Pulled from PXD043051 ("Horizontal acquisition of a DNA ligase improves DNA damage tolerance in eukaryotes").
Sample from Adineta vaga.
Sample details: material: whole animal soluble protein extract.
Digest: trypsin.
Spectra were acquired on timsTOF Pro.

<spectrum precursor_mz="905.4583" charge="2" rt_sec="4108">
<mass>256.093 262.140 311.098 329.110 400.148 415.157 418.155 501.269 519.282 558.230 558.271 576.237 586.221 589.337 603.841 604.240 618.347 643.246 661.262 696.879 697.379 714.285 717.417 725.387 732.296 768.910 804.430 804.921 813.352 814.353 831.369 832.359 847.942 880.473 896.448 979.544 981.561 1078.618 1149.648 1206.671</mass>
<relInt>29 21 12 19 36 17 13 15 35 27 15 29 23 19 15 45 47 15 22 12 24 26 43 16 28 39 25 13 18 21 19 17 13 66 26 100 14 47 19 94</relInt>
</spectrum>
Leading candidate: DSASGWGAVVYVVEKDK
Confidence: 99%
Runners-up: none
Mods: none
Molecular formula: C81H124N20O27
Monoisotopic mass: 1808.8945 Da
Share of listed intensity explained: 80%
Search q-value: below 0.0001
Neutral mass: 1808.902 Da
Fragment assignments: 262.14 y2; 519.28 y4; 618.35 y5; 717.42 y6; 880.47 y7; 979.54 y8; 1078.62 y9; 1149.65 y10; 1206.67 y11; 603.84 y11++; 696.88 y12++; 725.39 y13++; 768.91 y14++; 804.43 y15++; 847.94 y16++; 418.16 b5; 604.24 b6; 661.26 b7; 732.30 b8; 831.37 b9; 501.27 y4-H2O; 256.09 b3-H2O; 400.15 b5-H2O; 586.22 b6-H2O; 643.25 b7-H2O; 714.29 b8-H2O; 813.35 b9-H2O; 896.45 p-H2O++